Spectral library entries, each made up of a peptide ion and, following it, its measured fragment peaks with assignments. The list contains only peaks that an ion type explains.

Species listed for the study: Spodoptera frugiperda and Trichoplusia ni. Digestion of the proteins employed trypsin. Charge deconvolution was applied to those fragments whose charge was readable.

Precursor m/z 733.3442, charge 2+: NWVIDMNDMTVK
* 147.1138: 4 "y1"
* 159.0916: 12 "Imm-W"
* 201.1235: 4 "internal TV"
* 229.1182: 4 "internal ID"
* 230.0772: 3 "internal ND"
* 246.1818: 3 "y2"
* 273.1346: 84 "a2"
* 283.1189: 4 "b2-H2O"
* 284.1041: 11 "b2-NH3"
* 301.1298: 54 "b2"
* 347.2285: 6 "y3"
* 400.1977: 41 "b3"
* 476.1432: 5 "internal DMND"
* 478.2697: 9 "y4"
* 707.3466: 5 "y6"
* 838.3831: 24 "y7"
* 953.4064: 53 "y8"
* 1066.4934: 100 "y9"
* 1165.5619: 76 "y10"
ID confidence: 0.99

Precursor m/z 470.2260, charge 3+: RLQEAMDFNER
* 120.0811: 11 "Imm-F"
* 127.0868: 1 "b2-NH3(2+)"
* 157.1093: 1 "y1-H2O"
* 158.0925: 1 "y1-NH3"
* 175.1194: 12 "y1"
* 199.6299: 2 "b3(2+)"
* 219.0801: 1 "internal MD-CO"
* 235.1079: 8 "internal DF-CO"
* 242.1969: 1 "a2"
* 244.0939: 2 "internal NE"
* 247.0747: 5 "internal MD"
* 263.1032: 1 "internal DF"
* 270.1927: 14 "b2"
* 283.1408: 2 "y4(2+)"
* 287.1361: 2 "y2-NH3"
* 304.1629: 5 "y2"
* 370.2561: 3 "a3"
* 381.2224: 2 "b3-NH3"
* 398.2513: 31 "b3"
* 401.1787: 7 "y3-NH3"
* 418.2050: 26 "y3"
* 499.2996: 21 "a4"
* 527.2933: 99 "b4"
* 548.2471: 3 "y4-NH3"
* 565.2736: 58 "y4"
* 570.3352: 25 "a5"
* 580.3214: 3 "b5-H2O"
* 581.3080: 5 "b5-NH3"
* 598.3313: 88 "b5"
* 662.2899: 5 "y5-H2O"
* 663.2766: 5 "y5-NH3"
* 680.3008: 100 "y5"
* 701.3778: 9 "a6"
* 729.3725: 9 "b6"
* 793.3315: 4 "y6-H2O"
* 794.3215: 3 "y6-NH3"
* 811.3408: 51 "y6"
* 826.3814: 1 "b7-H2O"
* 827.3746: 1 "b7-NH3"
* 844.3988: 22 "b7"
* 882.3800: 7 "y7"
* 1011.4183: 2 "y8"
ID confidence: 0.99

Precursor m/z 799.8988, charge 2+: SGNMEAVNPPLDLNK
* 145.0612: 3 "b2"
* 147.1132: 3 "y1"
* 259.1040: 14 "b3"
* 423.2239: 8 "internal PPLD"
* 519.1807: 5 "b5"
* 572.2141: 5 "b6-H2O"
* 778.4442: 7 "y7-H2O"
* 796.4575: 100 "y7"
* 910.5092: 54 "y8"
* 1009.5524: 5 "y9"
* 1080.5984: 5 "y10"
* 1209.6547: 5 "y11"
ID confidence: 0.99

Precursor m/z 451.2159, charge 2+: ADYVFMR
* 120.0811: 22 "Imm-F"
* 136.0760: 100 "Imm-Y"
* 157.1086: 8 "y1-H2O"
* 158.0927: 3 "y1-NH3"
* 159.0762: 10 "a2"
* 175.1198: 18 "y1"
* 187.0713: 10 "b2"
* 235.1449: 11 "internal YV-CO"
* 263.1374: 6 "internal YV"
* 289.1331: 4 "y2-NH3"
* 306.1609: 3 "y2"
* 436.2068: 7 "y3-NH3"
* 453.2294: 67 "y3"
* 552.2986: 49 "y4"
* 715.3604: 39 "y5"
* 830.3859: 15 "y6"
ID confidence: 0.99

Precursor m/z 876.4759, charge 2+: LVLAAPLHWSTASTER
* 175.1192: 2 "y1"
* 185.1290: 3 "internal LA"
* 185.1652: 10 "a2"
* 213.1601: 14 "b2"
* 256.1664: 5 "internal LAA"
* 284.1979: 4 "internal VLA"
* 326.2434: 13 "b3"
* 348.2030: 2 "internal PLH"
* 355.2343: 6 "internal VLAA"
* 397.2818: 9 "b4"
* 440.3259: 2 "a5"
* 468.3212: 2 "b5"
* 492.2421: 1 "y4"
* 664.3264: 2 "y6"
* 713.8533: 2 "y13(2+)"
* 751.3599: 14 "y7"
* 937.4391: 26 "y8"
* 1074.5002: 31 "y9"
* 1187.5870: 7 "y10"
* 1266.6340: 2 "y11-H2O"
* 1267.6194: 3 "y11-NH3"
* 1284.6339: 100 "y11"
* 1355.6702: 29 "y12"
* 1426.7130: 17 "y13"
* 1539.7889: 13 "y14"
* 1751.9465: 29 "prec"
ID confidence: 0.99